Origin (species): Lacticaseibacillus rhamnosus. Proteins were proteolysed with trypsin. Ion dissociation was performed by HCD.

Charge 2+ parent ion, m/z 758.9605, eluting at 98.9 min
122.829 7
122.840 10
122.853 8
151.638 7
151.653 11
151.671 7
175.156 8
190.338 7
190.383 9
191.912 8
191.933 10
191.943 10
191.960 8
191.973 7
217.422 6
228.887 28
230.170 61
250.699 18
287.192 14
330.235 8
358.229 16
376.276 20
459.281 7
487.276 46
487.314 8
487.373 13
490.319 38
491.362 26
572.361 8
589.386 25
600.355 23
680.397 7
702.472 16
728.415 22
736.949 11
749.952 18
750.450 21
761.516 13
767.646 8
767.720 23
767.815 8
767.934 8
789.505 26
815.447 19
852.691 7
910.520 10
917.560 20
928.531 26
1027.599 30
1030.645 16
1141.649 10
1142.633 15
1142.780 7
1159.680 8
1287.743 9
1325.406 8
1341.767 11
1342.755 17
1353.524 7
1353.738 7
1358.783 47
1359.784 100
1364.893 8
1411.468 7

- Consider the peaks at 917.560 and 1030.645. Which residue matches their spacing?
  Difference 113.085, in line with leucine or isoleucine (L/I) (residue mass 113.084).

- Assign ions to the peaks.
  y1 +K(tmt) (376.276), y2 +N (490.319), y3 +V (589.386), y4 +L (702.472), y5 +S (789.505), y6 +Q (917.560), y6^2 (459.281), y7 +L (1030.645), y8 +E (1159.680), b1 +(tmt)-G (287.192), b2 +A (358.229), b3 +E (487.276), b4 +L (600.355), b5 +Q (728.415), b6 +S (815.447), b7 +L (928.531), b8 +V (1027.599), b9 +N (1141.649), y3-17 (572.361), b7-18 (910.520), a2 (330.235), parent-18^2 (749.952), parent-17^2 (750.450), whole tag (230.170)

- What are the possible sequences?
  (tmt)-GAELQSLVNK(tmt)
Estimated confidence: 0.99

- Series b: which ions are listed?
  b1, b2, b3, b4, b5, b6, b7, b8 and b9.

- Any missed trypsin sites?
  No, none.

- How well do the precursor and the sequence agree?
  With a calculated m/z of 758.9586, the error comes to +2.5 ppm.

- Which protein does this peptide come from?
  Aldose 1-epimerase family protein (CYJ91_10680, A0AAP8LVC8), residues 17 to 26; it is shared, with other genes numbering 3.